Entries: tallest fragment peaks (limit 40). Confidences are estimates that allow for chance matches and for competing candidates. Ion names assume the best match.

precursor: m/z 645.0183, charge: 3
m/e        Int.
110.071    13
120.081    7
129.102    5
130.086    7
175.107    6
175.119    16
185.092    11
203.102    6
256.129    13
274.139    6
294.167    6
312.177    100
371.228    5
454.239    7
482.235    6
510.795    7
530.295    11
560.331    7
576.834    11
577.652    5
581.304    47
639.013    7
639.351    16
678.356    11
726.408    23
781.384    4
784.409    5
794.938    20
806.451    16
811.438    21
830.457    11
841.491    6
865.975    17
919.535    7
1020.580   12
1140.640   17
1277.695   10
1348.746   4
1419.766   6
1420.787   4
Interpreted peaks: 175.119 [y1 +R], 312.177 [y2 +H], 784.409 [y6], 576.834 [y9^2+ +LRV], 726.408 [y12^2+ +GLE], 794.938 [y13^2+ +H], 830.457 [y14^2+ +A], 865.975 [y15^2+ +A], 577.652 [y15^3+], 203.102 [b2 +TT], 274.139 [b3 +A], 482.235 [b5 +AH], 781.384 [b8 +GLE], 811.438 [b15^2+], 294.167 [y2-H2O], 185.092 [b2-H2O], 256.129 [b3-H2O], 175.107 [a2], 454.239 [a5], 639.013 [precursor-H2O^3+], 110.071 [imm. H], 120.081 [imm. F]
Match: TTAAHGLELRVPFLDHR [0.99]
Molecular formula: C86H137N27O24
Precursor error: +0.0 ppm
Intensity explained: 62%
Backbone bonds with an ion: 8 of 16
Source protein: Asparagine synthetase [glutamine-hydrolyzing] (ASNS, P08243)

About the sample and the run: The specimen is from Homo sapiens. Proteins were cut into peptides with trypsin. For these spectra the fragmentation method was HCD.